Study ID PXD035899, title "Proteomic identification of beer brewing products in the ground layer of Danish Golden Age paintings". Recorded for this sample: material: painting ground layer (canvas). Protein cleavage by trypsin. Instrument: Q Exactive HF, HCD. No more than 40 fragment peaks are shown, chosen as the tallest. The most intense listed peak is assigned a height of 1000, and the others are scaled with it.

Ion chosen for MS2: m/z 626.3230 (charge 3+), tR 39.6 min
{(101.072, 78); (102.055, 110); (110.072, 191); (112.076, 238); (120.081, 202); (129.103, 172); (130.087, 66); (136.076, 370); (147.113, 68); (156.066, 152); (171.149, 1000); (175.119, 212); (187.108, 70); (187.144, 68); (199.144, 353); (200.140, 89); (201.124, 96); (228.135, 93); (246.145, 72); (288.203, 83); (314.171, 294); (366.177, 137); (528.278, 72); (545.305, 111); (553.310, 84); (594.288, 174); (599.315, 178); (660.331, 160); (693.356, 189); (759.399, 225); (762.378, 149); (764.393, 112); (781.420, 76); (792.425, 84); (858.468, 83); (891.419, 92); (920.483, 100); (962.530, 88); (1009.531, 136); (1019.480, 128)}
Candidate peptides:
#1 RELEAYQ[Deamidated]QVVDQ[Deamidated]QLR [0.50]
#2 RELEAYQ[Deamidated]QVVDQQ[Deamidated]LR [0.45]
Positional isomers that this scan does not fully resolve.
Fragment ions for the leading candidate: 175.119 -> y1, 288.203 -> y2, 545.305 -> y4, 660.331 -> y5, 759.399 -> y6, 858.468 -> y7, 528.278 -> b4, 599.315 -> b5, 762.378 -> b6, 891.419 -> b7, 1019.480 -> b8, 314.171 -> internal LEA, 101.072 -> imm(Q), 102.055 -> imm(E), 136.076 -> imm(Y)